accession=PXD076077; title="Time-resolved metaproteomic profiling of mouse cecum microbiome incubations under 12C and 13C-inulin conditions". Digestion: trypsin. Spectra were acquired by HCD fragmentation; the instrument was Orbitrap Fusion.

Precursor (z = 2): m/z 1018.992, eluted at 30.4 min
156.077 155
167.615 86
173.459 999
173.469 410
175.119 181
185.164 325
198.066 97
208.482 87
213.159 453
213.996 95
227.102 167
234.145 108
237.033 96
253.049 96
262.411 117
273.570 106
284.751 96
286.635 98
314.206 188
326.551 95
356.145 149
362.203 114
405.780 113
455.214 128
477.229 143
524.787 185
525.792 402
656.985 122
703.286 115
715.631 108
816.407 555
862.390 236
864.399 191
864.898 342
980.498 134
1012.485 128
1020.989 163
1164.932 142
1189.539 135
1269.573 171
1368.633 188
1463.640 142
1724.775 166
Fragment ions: y7 (816.407); b2 (213.159); a2 (185.164); y15^2 (862.390); y12 (1368.633); b3 (314.206); y11 (1269.573); internal-PEE (356.145); y4 (477.229); internal-PEEV (455.214); y3 (362.203); y2 (234.145)
Match: VLTPEEVSDNHPEIDQSK
ID confidence: 0.90
PTMs: none
Calculated mass: 2035.9698 Da
Explained intensity: 33%
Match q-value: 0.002
Observed mass: 2035.969 Da